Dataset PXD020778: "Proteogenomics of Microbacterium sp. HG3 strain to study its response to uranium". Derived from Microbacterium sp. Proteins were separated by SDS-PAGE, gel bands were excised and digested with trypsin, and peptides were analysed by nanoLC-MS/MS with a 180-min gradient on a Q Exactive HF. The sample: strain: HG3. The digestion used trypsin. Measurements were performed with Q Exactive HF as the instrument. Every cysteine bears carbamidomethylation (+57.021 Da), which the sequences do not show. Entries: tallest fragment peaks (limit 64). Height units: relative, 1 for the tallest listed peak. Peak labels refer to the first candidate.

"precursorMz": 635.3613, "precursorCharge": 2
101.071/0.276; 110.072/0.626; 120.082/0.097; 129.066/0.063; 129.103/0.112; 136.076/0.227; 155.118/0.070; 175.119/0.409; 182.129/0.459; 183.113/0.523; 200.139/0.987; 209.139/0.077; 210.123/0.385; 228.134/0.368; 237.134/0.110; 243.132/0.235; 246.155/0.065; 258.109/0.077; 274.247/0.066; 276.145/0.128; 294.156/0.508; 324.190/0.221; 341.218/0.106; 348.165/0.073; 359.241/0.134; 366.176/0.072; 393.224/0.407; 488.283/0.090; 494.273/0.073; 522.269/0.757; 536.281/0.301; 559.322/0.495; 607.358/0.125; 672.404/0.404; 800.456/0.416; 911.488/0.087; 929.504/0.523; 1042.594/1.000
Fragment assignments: y1 +R at 175.119, y2 +A at 246.155, y3 +L at 359.241, y4 +E at 488.283, y5 +A at 559.322, y6 +I at 672.404, y7 +Q at 800.456, y8 +E at 929.504, y9 +L at 1042.594, b2 +QV at 228.134, b3 +L at 341.218, b8 at 911.488, b2-H2O at 210.123, b3-NH3 at 324.190, a1 at 101.071, a2 at 200.139, internal LE at 243.132, internal EQ at 258.109
Top hit: QVLEQIAELAR
Confidence: 0.99
Modified residues: none
Calculated mass: 1268.7089 Da
Precursor mass error: -0.6 ppm
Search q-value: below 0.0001
Residues the ladder does not order: Q1-V2